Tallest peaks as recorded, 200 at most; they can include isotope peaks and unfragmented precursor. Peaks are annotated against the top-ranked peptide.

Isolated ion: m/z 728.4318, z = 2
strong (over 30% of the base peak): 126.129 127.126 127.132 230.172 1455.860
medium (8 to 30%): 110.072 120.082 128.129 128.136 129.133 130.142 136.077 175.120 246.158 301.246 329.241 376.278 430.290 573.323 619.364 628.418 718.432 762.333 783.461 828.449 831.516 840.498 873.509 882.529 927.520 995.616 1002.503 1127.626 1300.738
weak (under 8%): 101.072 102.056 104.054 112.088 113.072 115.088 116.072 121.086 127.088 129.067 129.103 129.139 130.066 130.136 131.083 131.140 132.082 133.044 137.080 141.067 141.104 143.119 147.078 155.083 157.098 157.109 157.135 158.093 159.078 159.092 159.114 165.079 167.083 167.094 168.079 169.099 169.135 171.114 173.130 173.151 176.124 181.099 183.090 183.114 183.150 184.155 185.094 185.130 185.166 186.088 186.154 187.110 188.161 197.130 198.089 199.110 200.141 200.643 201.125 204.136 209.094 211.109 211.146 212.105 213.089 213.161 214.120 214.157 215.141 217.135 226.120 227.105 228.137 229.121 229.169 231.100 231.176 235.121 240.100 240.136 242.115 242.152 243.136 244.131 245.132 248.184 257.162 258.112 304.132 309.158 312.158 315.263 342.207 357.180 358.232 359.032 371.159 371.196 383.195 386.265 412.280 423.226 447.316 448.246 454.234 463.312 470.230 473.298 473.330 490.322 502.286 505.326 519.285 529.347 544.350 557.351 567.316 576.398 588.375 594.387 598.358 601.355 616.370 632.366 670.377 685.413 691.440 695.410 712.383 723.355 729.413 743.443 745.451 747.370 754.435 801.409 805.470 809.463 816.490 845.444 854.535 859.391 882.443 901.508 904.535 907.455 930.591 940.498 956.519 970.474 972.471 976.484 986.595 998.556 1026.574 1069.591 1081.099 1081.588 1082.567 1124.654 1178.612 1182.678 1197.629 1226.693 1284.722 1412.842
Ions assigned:
mz,ion
112.088,imm R-NH3
126.129,reporter
127.126,reporter
127.132,reporter
128.129,reporter
128.136,reporter
129.133,reporter
129.139,reporter
130.136,reporter
130.142,reporter
131.140,reporter
157.109,y1-H2O
158.093,y1-NH3
159.092,imm W
175.120,y1
176.124,y1 13C
230.172,tag ion
231.176,tag ion 13C
242.152,int VAA
257.162,y2-NH3
301.246,a1
312.158,int PDV
329.241,b1
357.180,int DVAA
383.195,int PDVA
412.280,b2-H2O
430.290,b2
454.234,int PDVAA
529.347,y5
567.316,int PDVAAL
588.375,a3
598.358,b3-H2O
616.370,b3
628.418,y6
695.410,b4-H2O
743.443,y7
828.449,b5
840.498,y8
927.520,b6
998.556,b7
1026.574,y9
1069.591,b8
1127.626,y10
1182.678,b9
1455.860,precursor
Best match: (+229.16)-VTWPDVAALVR [0.99]
Modifications: a TMT 6/10/11-plex tag on the N-terminus | Calculated monoisotopic mass: 1454.8448 Da | Precursor error: +2.9 ppm | Intensity explained: 52% | Cleavages seen: 10 of 10 | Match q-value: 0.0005 | Source protein: GNAT family N-acetyltransferase (H16_B0219, Q0K4Q4) | Protein positions: 168-178 | Precursor neutral mass: 1454.849 Da

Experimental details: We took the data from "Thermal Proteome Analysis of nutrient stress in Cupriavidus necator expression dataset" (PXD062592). The sample was obtained from Cupriavidus necator H16. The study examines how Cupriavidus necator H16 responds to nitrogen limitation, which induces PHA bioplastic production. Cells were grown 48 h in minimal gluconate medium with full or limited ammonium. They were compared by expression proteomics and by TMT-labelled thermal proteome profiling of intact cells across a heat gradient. The sample: strain: H16; material: cells. Cleaved with trypsin. Tandem mass spectra were obtained on Q Exactive. The software merged each recognised isotope cluster into one peak at charge 1.